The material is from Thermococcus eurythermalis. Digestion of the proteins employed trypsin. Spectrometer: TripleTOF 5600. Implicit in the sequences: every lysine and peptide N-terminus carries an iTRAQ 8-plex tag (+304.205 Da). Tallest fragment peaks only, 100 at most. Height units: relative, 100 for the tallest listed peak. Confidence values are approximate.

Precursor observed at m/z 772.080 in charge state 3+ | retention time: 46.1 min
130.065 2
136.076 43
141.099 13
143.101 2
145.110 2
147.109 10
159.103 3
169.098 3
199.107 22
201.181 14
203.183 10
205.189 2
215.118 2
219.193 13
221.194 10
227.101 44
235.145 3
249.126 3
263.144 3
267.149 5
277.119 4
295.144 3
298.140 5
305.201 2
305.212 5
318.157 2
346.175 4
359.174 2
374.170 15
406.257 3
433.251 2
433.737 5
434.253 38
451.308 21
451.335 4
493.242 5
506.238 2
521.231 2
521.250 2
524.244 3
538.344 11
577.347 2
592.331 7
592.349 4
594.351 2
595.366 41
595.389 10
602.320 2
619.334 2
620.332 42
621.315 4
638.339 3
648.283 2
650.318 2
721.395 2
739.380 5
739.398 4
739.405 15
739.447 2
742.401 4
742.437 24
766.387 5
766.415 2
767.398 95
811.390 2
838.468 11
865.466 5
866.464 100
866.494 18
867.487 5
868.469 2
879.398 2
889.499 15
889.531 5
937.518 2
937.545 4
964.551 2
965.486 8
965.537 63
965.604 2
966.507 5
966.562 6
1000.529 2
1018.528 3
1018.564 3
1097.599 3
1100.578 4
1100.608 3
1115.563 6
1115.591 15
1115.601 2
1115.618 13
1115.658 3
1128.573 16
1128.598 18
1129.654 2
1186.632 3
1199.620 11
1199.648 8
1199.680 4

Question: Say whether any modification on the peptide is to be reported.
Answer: No modification to report.

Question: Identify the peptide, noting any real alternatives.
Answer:
  EWFVVYAPEFFGSK (high)

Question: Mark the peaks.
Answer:
mz,ion
136.076,imm Y
169.098,internal AP
199.107,internal PE-CO
227.101,internal PE
267.149,internal FF-CO
277.119,internal EF
295.144,internal FF
298.140,internal APE
305.212,tag ion
374.170,internal PEF
406.257,a1
434.253,b1
451.308,y1
538.344,y2
592.331,a2
595.366,y3
602.320,b2-H2O
620.332,b2
739.405,a3
742.437,y4
766.415,prec-NH3+++
767.398,b3
838.468,a4
866.464,b4
889.499,y5
937.545,a5
965.537,b5
1000.529,y6-H2O
1097.599,y7-H2O
1100.608,a6
1115.601,y7
1128.598,b6
1186.632,y8
1199.648,b7

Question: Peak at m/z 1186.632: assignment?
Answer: The signal at m/z 1186.632 corresponds to y8, namely the last 8 residues (APEFFGSK), charge 1+.

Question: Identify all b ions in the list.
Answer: b1, b2, b3, b4, b5, b6 and b7.